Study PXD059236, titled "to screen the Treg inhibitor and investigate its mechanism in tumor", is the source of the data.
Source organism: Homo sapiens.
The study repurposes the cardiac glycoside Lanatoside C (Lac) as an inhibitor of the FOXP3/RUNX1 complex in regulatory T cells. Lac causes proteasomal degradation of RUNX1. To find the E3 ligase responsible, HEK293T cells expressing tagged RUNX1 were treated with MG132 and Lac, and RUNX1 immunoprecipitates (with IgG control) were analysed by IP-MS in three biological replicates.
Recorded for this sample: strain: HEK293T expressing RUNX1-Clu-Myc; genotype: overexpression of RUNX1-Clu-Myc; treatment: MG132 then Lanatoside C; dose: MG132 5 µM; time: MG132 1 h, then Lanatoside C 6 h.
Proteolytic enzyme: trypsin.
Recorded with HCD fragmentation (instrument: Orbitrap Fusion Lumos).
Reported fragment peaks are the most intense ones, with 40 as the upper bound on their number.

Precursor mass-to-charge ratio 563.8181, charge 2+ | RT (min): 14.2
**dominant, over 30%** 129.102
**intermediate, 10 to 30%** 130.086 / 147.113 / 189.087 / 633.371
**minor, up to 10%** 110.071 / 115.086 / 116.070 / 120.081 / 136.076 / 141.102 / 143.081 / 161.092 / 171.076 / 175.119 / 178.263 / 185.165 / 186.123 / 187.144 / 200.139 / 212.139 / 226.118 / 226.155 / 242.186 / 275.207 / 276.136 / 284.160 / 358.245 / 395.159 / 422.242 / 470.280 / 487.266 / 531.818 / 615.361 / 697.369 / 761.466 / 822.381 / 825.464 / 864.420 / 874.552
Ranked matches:
1. STIKFQM[Oxidation]KK: 99%
Modifications: oxidation on M7
Precursor error: +0.0 ppm
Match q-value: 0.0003
Taxon: Homo sapiens
Order not shown by the fragments: S1-T2, F5-Q6
Assigned peaks: 120.081 is Imm-F, 129.102 is y(1)-H2O, 130.086 is y(1)-NH3, 147.113 is y(1), 161.092 is a(2), 171.076 is b(2)-H2O, 189.087 is b(2), 275.207 is y(2), 284.160 is b(3)-H2O, 358.245 is y(3)-CH4SO, 422.242 is y(3), 531.818 is precursor-CH4SO^2, 633.371 is y(5)-CH4SO, 697.369 is y(5), 761.466 is y(6)-CH4SO, 825.464 is y(6), 874.552 is y(7)-CH4SO